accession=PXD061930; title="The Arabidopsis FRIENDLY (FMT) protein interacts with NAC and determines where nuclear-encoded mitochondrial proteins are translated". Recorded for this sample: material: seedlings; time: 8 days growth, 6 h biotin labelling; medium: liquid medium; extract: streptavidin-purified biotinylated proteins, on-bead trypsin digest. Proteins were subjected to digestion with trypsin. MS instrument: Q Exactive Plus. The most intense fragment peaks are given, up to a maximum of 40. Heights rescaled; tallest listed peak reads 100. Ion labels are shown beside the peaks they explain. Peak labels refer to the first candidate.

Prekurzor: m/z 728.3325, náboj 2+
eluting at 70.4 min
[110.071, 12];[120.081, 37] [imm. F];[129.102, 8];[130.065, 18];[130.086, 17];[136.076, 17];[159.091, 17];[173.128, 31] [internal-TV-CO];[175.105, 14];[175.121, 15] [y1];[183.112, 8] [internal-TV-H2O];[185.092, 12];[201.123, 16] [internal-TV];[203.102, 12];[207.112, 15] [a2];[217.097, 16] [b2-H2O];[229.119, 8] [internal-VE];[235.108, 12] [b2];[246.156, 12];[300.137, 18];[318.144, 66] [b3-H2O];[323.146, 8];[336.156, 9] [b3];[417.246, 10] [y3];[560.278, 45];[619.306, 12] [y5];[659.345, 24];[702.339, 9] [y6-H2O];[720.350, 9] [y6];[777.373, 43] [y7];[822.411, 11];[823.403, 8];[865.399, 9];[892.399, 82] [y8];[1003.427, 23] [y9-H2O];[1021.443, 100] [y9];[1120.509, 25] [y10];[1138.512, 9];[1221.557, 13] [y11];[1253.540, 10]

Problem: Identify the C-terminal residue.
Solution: R (arginine).

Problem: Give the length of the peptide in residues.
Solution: Length: 13 residues.

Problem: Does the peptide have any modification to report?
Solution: Yes, deamidation on N6.

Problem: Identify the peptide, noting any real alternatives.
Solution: FSTVEN[Deamidated]GTSDIER
Confidence in the match: secure, 99%

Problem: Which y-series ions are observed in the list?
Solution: y1, y3, y5, y6, y7, y8, y9, y10 and y11.

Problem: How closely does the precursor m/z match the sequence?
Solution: Theoretical m/z 728.3335; mass error -1.4 ppm.

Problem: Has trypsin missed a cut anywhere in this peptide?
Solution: Zero.